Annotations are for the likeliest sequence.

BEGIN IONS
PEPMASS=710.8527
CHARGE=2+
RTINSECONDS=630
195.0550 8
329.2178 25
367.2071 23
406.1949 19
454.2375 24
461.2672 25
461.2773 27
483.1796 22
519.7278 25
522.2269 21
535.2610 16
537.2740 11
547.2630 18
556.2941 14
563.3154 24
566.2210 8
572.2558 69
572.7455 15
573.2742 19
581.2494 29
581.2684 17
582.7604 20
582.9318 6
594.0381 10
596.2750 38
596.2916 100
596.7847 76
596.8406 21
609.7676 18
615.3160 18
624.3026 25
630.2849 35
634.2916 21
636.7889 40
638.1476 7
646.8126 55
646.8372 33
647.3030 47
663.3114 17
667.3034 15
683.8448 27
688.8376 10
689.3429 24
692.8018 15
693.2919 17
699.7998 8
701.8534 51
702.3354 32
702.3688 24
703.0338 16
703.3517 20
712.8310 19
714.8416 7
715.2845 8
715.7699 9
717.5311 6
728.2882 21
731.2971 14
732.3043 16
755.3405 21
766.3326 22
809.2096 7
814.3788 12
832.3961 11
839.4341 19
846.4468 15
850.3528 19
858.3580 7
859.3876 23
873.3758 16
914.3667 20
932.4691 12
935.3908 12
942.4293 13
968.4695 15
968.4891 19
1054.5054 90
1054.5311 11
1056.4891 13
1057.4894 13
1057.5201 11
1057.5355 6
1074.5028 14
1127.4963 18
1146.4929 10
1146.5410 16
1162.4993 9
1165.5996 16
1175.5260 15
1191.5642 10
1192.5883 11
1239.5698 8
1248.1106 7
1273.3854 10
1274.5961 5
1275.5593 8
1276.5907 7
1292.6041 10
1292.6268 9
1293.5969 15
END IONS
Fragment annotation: 461.27 (y4) | 1054.51 (y9) | 1191.56 (y10 +H) | 596.29 (y10(2+)) | 1292.60 (y11 +T) | 646.81 (y11(2+)) | 367.21 (b3 +KTH) | 454.24 (b4 +S) | 859.39 (b7 +EEF) | 1074.50 (b9 +TN) | 581.27 (b10(2+) +S) | 1274.60 (b11 +L) | 329.22 (y3-H2O) | 942.43 (b8-H2O) | 1056.49 (b9-H2O) | 572.26 (b10-H2O(2+)) | 572.75 (b10-NH3(2+)) | 701.85 (precursor-H2O(2+)) | 702.34 (precursor-NH3(2+)) | 483.18 (HSEE internal) | 1057.49 (b9-H2O 13C) | 1293.60 (y11 13C)
Top candidate: KTHSEEFTNSLK
Conf.: 0.99
Mods: none
Chemical formula: C61H97N17O22
Mass error: -6.0 ppm
Bonds covered: 9 of 11
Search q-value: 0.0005

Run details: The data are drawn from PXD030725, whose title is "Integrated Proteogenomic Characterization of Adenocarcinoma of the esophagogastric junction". Sample origin: Homo sapiens. Conditions of this sample: material: esophagogastric junction tissue. Protease for the digest: trypsin. MS instrument: autoflex.